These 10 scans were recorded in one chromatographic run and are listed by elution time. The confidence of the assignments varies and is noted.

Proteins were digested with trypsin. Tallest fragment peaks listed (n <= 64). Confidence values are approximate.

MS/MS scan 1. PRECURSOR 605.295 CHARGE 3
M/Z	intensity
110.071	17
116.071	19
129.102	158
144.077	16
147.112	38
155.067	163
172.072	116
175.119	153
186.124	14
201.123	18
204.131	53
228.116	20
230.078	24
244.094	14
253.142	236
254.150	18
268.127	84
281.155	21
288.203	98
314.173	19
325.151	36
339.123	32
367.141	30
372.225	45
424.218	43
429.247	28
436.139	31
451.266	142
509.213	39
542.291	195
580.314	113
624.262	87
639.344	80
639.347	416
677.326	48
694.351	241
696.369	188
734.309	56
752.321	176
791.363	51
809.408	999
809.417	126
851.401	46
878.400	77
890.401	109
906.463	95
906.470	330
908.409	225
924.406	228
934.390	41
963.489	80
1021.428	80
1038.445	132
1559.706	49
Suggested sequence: KKDQTPEDYQEYLR as its M+1 isotope
P(correct): 70%
Could also be: KKDQTPEDYQ[Deamidated]EYLR, 5%; KKDQ[Deamidated]TPEDYQEYLR, 5%
Either deamidation, or the instrument picked a heavier isotope.
Peak assignments for the leading candidate: b_2^2+ at 129.102 | y_1 at 175.119 | y_2 at 288.203 | b_3 at 372.225 | y_3 at 451.266 | y_4 at 580.314 | b_7-18 at 809.417

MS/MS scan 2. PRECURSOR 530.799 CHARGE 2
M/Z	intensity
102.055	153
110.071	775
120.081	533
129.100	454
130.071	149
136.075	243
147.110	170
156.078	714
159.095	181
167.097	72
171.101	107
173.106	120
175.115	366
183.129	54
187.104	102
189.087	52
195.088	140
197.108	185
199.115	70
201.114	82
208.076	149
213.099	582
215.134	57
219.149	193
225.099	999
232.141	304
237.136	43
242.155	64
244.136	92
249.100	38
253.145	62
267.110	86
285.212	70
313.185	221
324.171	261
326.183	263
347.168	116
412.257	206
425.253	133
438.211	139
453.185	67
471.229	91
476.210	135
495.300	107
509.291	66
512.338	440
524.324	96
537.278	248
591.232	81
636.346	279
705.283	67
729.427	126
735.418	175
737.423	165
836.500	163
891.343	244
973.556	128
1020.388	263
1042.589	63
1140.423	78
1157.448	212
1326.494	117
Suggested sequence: SHVNVVVIGH
P(correct): 99%
Modified residues: none | Theoretical neutral mass: 1059.5825 Da | Cleavages seen: 9 of 9
Peak assignments: imm H at 110.071 | y_1 at 156.078 | y_2-18 at 195.088 | y_2 at 213.099 | b_2 at 225.099 | int. HV at 237.136 | b_3 at 324.171 | y_3 at 326.183 | int. VNVV at 412.257 | y_4 at 425.253 | b_4 at 438.211 | y_5 at 524.324 | b_5 at 537.278 | b_6 at 636.346 | b_7 at 735.418 | y_7 at 737.423 | y_8 at 836.500 | y_9 at 973.556

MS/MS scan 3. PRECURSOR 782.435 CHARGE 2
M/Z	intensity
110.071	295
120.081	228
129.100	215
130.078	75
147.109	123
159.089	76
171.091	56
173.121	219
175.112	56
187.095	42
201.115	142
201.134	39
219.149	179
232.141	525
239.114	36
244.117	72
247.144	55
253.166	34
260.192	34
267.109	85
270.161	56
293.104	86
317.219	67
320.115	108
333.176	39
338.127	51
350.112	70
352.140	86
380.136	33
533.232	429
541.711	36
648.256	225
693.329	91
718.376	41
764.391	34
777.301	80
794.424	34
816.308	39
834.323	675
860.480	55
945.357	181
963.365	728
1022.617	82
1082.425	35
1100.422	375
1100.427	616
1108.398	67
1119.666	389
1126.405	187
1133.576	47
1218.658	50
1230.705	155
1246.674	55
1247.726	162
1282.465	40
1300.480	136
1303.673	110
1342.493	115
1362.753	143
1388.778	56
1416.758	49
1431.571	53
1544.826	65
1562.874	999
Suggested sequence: TVDQPPRPQNIGIK as its M+1 isotope
P(correct): 90%
Modified residues: none | Theoretical neutral mass: 1561.8576 Da | Cleavages seen: 9 of 13
Peak assignments: y_2 at 260.192 | y_3 at 317.219 | b_7 at 794.424 | y_9 at 1022.617 | y_10 at 1119.666 | b_10 at 1133.576 | a_11 at 1218.658 | y_11-17 at 1230.705 | b_11 at 1246.674 | y_11 at 1247.726 | b_12 at 1303.673 | y_12 at 1362.753 | b_13 at 1416.758 | p at 1562.874

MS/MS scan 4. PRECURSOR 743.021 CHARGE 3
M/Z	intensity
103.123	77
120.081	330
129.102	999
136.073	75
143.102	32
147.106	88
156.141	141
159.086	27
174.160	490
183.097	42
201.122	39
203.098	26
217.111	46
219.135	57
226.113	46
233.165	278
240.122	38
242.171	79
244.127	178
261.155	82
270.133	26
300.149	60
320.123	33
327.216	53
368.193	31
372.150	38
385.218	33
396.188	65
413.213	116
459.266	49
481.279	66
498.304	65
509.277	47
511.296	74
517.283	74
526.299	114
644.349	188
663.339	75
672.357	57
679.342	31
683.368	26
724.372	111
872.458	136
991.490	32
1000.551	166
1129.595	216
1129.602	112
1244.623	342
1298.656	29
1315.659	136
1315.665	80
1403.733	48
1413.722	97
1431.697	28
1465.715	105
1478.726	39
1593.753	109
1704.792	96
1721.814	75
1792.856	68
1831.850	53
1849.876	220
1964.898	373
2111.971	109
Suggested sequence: LFDGAQDYAN[Deamidated]EKEVGQGINR as its M+2 isotope
P(correct): 90%
Modified residues: deamidation on N10 | Theoretical neutral mass: 2224.0396 Da | Cleavages seen: 14 of 19
Peak assignments: imm F at 120.081 | imm Y at 136.073 | a_2 at 233.165 | int. FDG at 320.123 | int. DGAQ at 372.150 | y_3-17 at 385.218 | int. QGIN at 413.213 | y_4 at 459.266 | y_6 at 644.349 | y_8 at 872.458 | y_9 at 1000.551 | y_10 at 1129.595 | y_11 at 1244.623 | y_12-17 at 1298.656 | y_12 at 1315.659 | y_13 at 1478.726 | y_14 at 1593.753 | y_15-17 at 1704.792 | y_15 at 1721.814 | y_16 at 1792.856 | y_17-18 at 1831.850 | y_17 at 1849.876 | y_18 at 1964.898 | y_19 at 2111.971

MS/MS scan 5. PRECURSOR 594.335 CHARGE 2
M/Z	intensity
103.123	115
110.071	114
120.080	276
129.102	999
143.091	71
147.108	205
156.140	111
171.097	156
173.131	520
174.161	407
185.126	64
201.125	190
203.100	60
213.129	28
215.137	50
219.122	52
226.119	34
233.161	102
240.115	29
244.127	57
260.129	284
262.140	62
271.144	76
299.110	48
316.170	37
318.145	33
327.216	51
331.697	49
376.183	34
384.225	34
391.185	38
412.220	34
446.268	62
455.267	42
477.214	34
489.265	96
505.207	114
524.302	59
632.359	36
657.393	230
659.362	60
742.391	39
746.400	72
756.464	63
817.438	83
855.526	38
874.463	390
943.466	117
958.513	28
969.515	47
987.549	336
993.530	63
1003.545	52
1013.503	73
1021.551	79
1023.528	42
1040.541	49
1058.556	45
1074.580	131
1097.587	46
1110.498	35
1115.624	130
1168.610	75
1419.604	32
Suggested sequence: ISIGANSVLADK
P(correct): 99%
Modified residues: none | Theoretical neutral mass: 1186.6558 Da | Cleavages seen: 8 of 11
Peak assignments: y_1-18 at 129.102 | a_2 at 173.131 | b_2 at 201.125 | y_2-18 at 244.127 | y_2 at 262.140 | y_4 at 446.268 | y_6 at 632.359 | y_7 at 746.400 | y_8 at 817.438 | y_9 at 874.463 | y_10 at 987.549 | b_11-18 at 1023.528 | y_11 at 1074.580

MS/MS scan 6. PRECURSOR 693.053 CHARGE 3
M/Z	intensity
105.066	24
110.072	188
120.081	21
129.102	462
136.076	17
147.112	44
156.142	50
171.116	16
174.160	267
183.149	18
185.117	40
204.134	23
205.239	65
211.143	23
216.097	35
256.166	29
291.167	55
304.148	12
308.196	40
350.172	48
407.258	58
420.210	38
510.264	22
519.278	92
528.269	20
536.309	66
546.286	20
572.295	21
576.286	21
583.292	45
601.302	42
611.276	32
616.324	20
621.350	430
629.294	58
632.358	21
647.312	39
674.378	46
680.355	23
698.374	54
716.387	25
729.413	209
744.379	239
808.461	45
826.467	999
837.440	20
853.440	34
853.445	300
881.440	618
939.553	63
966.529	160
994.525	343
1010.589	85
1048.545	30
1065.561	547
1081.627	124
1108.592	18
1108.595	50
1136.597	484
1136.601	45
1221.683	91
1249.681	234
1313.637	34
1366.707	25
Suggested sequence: SQFRPQHLAALPPLVESGK as its M+2 isotope
P(correct): 99%
Modified residues: none | Theoretical neutral mass: 2074.1324 Da | Cleavages seen: 15 of 18
Peak assignments: imm H at 110.072 | imm F at 120.081 | y_1-18 at 129.102 | y_1 at 147.112 | int. LP-28 at 183.149 | y_2 at 204.134 | int. LP at 211.143 | b_2 at 216.097 | int. LAA at 256.166 | y_3 at 291.167 | int. LPP at 308.196 | y_4 at 420.210 | y_5 at 519.278 | int. PPLVE at 536.309 | b_5 at 616.324 | y_6 at 632.358 | a_6 at 716.387 | y_7 at 729.413 | b_6 at 744.379 | y_8-18 at 808.461 | y_8 at 826.467 | a_7 at 853.445 | b_7 at 881.440 | y_9 at 939.553 | a_8 at 966.529 | b_8 at 994.525 | y_10 at 1010.589 | b_9 at 1065.561 | y_11 at 1081.627 | a_10 at 1108.595 | b_10 at 1136.597 | a_11 at 1221.683 | b_11 at 1249.681

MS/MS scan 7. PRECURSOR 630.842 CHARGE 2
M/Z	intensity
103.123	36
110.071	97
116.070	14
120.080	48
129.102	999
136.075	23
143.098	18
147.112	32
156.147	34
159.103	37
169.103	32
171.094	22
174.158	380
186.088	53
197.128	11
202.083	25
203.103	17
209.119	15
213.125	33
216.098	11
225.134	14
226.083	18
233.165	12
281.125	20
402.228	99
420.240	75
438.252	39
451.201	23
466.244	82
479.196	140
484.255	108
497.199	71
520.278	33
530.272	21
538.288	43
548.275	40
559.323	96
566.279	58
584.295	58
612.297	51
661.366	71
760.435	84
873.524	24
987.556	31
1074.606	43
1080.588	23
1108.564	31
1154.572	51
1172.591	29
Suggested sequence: NASNIVWQSLK as its M+1 isotope
P(correct): 90%
Modified residues: none | Theoretical neutral mass: 1258.6670 Da | Cleavages seen: 6 of 10
Peak assignments: y_1-18 at 129.102 | y_1 at 147.112 | b_2 at 186.088 | y_5 at 661.366 | y_6 at 760.435 | y_7 at 873.524 | y_8 at 987.556 | y_9 at 1074.606

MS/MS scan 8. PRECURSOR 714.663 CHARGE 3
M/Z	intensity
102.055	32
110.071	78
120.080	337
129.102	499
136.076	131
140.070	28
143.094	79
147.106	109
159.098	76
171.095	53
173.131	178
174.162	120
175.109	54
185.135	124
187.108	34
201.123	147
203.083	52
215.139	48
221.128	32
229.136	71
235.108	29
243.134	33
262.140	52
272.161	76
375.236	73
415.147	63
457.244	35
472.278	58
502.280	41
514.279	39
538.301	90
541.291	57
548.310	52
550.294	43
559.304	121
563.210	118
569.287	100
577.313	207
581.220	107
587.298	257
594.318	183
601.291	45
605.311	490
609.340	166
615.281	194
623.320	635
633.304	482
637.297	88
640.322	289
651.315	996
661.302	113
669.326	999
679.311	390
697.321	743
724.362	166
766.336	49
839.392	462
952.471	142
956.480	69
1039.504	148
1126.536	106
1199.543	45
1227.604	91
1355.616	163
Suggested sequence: ETSDFSVFTSSIDDAYSLR as its M+2 isotope
P(correct): 99%
Modified residues: none | Theoretical neutral mass: 2138.9644 Da | Cleavages seen: 11 of 18
Peak assignments: a_1 at 102.055 | imm F at 120.080 | imm Y at 136.076 | y_3 at 375.236 | b_4-18 at 415.147 | y_4 at 538.301 | y_5 at 609.340 | y_17^3+ at 637.297 | y_12-17^2+ at 679.311 | y_6 at 724.362 | b_7 at 766.336 | y_7 at 839.392 | y_8 at 952.471 | y_9 at 1039.504 | y_10 at 1126.536 | y_11 at 1227.604

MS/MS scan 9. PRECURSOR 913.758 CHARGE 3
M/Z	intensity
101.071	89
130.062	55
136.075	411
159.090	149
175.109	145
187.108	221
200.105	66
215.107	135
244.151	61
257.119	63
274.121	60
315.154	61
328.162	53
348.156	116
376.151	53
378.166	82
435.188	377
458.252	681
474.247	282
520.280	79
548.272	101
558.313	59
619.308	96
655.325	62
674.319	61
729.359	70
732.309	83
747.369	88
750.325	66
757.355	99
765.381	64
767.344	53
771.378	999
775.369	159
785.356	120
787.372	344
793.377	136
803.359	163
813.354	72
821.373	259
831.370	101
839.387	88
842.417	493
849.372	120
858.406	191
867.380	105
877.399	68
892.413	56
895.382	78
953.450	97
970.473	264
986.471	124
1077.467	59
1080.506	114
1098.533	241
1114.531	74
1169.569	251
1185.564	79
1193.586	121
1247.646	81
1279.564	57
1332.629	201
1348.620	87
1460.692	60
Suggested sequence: DVYGIAW[Oxidation]ASNWQYAQQAPTDPWR
P(correct): 65%
Could also be: DVYGIAWASNW[Oxidation]QYAQQAPTDPWR, 20%
Too few site-determining ions to place the modification firmly.
Peak assignments for the leading candidate: imm Q at 101.071 | imm Y at 136.075 | imm W at 159.090 | a_2 at 187.108 | int. AQ at 200.105 | int. AW[Oxidation] at 274.121 | int. AQQ at 328.162 | b_3 at 378.166 | b_4 at 435.188 | y_3 at 458.252 | a_5 at 520.280 | b_5 at 548.272 | b_6 at 619.308 | y_5 at 674.319 | y_6 at 771.378 | b_7 at 821.373 | y_7 at 842.417 | b_8 at 892.413 | y_8-17 at 953.450 | y_8 at 970.473 | y_9 at 1098.533 | y_10 at 1169.569 | b_11 at 1279.564 | y_11 at 1332.629 | y_12 at 1460.692

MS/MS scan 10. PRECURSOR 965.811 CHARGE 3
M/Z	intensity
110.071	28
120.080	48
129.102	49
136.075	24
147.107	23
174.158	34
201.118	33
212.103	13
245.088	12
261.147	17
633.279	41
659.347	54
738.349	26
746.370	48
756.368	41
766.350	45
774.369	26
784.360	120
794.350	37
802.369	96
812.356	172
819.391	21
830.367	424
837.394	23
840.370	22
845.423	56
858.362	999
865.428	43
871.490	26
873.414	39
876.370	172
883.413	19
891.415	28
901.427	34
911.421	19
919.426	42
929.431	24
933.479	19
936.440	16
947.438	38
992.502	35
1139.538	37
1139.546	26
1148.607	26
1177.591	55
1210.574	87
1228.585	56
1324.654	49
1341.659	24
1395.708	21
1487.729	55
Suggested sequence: TVIHEYPETSALASAFGQFVIDEQNK as its M+1 isotope
P(correct): 90%
Modified residues: none | Theoretical neutral mass: 2893.4134 Da | Cleavages seen: 9 of 25
Peak assignments: imm H at 110.071 | imm F at 120.080 | y_1-18 at 129.102 | imm Y at 136.075 | y_5 at 633.279 | y_6 at 746.370 | y_7 at 845.423 | y_8 at 992.502 | b_10-18 at 1139.538 | y_10 at 1177.591 | b_11-18 at 1210.574 | b_11 at 1228.585 | y_11 at 1324.654 | b_12 at 1341.659 | y_12 at 1395.708